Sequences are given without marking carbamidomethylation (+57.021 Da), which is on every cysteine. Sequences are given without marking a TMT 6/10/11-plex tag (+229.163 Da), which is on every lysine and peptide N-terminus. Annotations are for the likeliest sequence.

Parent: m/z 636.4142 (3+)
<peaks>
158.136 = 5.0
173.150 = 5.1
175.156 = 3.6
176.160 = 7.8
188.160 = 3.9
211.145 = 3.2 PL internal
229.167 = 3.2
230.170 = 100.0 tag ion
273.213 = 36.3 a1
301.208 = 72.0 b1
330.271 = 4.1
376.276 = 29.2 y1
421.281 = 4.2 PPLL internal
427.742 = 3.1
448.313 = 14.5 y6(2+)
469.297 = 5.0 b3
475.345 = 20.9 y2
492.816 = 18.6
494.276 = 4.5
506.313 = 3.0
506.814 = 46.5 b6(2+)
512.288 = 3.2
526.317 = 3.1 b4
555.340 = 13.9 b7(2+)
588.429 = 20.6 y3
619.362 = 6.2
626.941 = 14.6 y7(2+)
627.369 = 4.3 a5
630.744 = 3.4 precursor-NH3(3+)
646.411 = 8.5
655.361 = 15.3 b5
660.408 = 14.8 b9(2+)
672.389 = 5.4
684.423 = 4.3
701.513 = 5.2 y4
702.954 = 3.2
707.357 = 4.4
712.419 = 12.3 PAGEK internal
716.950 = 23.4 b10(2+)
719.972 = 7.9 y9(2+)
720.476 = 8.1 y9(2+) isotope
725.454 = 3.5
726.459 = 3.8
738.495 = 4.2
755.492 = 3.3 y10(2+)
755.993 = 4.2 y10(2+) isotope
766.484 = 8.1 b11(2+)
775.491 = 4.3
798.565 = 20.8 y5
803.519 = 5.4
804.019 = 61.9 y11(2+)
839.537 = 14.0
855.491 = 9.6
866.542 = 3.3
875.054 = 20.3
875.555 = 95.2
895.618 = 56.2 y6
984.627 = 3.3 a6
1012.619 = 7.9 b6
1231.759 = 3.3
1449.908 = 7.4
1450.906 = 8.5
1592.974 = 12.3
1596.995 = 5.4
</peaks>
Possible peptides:
1. APAGEKPPLLVK, 0.99
PTMs: only the fixed ones
Calculated monoisotopic mass: 1906.2224 Da
Precursor error: -0.9 ppm
Intensity explained: 68%
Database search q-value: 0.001
Measured neutral mass: 1906.221 Da
Stretches of unproven order: none

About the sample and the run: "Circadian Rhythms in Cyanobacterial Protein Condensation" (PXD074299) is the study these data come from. Biological source: Synechococcus elongatus PCC 7942 = FACHB-805. The protein sample was treated with trypsin for digestion. The instrument in this experiment was Orbitrap Fusion Lumos; ions were fragmented by HCD.